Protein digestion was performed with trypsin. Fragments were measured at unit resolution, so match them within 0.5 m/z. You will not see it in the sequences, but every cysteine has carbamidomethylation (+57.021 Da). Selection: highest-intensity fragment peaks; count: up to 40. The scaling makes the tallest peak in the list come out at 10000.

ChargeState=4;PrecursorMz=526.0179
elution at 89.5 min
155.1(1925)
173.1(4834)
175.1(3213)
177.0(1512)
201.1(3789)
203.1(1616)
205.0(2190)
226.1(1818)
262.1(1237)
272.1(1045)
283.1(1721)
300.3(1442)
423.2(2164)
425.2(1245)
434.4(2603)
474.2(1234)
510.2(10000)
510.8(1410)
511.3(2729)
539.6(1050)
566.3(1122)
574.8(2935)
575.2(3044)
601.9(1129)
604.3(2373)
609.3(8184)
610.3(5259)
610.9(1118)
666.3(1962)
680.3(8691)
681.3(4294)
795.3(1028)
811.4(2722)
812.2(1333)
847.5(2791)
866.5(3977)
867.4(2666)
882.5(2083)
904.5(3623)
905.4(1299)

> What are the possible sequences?
AEATTLHAAPQGAAMAVSTFR - 99%

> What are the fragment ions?
173.1 (a2), 175.1 (y1), 201.1 (b2), 272.1 (b3), 423.2 (y3), 474.2 (b5), 510.2 (y4), 566.3 (b12-NH3^2+ or b12-H2O^2+), 575.2 (b12^2+), 609.3 (y5), 680.3 (y6), 681.3 (y6 isotope), 795.3 (b8), 811.4 (y7), 812.2 (y7 isotope), 866.5 (b9), 867.4 (b9 isotope), 882.5 (y8)

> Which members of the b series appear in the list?
b2, b3, b5, b8, b9 and b12.

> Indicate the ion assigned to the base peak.
What appears at m/z 510.2 is y4, namely the last 4 residues (STFR), charge 1+.